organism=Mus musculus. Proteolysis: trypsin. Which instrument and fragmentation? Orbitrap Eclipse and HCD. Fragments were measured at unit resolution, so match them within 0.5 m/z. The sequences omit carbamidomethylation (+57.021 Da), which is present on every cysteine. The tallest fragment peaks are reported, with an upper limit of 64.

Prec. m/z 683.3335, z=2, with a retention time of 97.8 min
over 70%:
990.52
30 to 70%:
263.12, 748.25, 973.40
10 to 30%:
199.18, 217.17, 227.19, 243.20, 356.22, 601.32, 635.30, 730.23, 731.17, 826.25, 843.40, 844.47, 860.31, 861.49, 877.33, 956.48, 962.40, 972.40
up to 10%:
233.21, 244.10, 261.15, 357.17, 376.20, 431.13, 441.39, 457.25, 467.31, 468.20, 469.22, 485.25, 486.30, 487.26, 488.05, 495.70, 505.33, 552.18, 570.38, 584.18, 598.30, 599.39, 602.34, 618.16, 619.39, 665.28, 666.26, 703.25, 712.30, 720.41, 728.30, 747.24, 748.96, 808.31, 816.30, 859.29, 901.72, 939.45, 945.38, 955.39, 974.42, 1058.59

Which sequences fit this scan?
IFDENELELLM
Est. probability: 0.90
Could also be: IFEDNELELLM - 0.05

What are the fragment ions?
ion	m/z
y2	263.12
y7	861.49
y8	990.52
b2	261.15
b6	748.25
b2-H2O	243.20
b5-H2O	601.32
b7-H2O	843.40
b8-H2O	972.40
a2	233.21
a6	720.41
b8-NH3 or y8-NH3	973.40

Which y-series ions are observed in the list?
y2, y7 and y8.